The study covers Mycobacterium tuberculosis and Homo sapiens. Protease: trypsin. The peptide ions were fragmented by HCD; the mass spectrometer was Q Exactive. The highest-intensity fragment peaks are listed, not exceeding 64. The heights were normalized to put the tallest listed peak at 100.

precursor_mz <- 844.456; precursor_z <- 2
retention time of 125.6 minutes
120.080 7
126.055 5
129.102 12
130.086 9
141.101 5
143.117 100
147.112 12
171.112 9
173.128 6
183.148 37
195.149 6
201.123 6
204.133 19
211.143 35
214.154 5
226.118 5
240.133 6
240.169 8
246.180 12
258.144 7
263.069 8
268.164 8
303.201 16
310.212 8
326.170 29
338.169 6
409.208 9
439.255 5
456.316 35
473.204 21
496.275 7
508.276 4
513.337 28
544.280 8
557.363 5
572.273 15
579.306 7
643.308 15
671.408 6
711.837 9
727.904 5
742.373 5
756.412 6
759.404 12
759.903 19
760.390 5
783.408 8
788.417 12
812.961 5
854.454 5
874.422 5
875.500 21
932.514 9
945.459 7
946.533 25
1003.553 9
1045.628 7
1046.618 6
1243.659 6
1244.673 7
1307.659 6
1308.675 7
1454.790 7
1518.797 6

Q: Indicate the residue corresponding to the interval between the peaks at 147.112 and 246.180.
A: The gap is 99.068, which matches valine (V), residue mass 99.068.

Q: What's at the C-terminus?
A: It is lysine (K).

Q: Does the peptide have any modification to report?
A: Affirmative: carbamidomethylation on the N-terminus and oxidation on M5.

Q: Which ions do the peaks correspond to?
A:
  147.11 y1
  246.18 y2
  456.32 y4
  557.36 y5
  671.41 y6
  875.50 y8
  946.53 y9
  1307.66 y12
  759.40 y14 2+
  171.11 b1
  268.16 b2
  496.28 b4
  643.31 b5
  742.37 b6
  129.10 y1-H2O
  130.09 y1-NH3
  1243.66 y12-CH4SO
  143.12 a1
  240.17 a2
  310.21 int PLV
  326.17 int PLD
  473.20 int PLDM[Oxidation]
  572.27 int PLDM[Oxidation]V
  120.08 imm F
  759.90 y14 2+ isotope
  1244.67 y12-CH4SO isotope

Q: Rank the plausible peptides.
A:
* [Carbamidomethyl]-IPLDM[Oxidation]VAGFNTPLVK 90%

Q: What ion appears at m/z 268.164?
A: You are looking at b2 at m/z 268.164, which corresponds to the first 2 residues (IP), charge 1+.

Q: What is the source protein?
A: BPI fold-containing family B member 1 (BPIFB1, Q8TDL5, Homo sapiens), residues 112 to 126.

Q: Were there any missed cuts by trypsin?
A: No site was missed.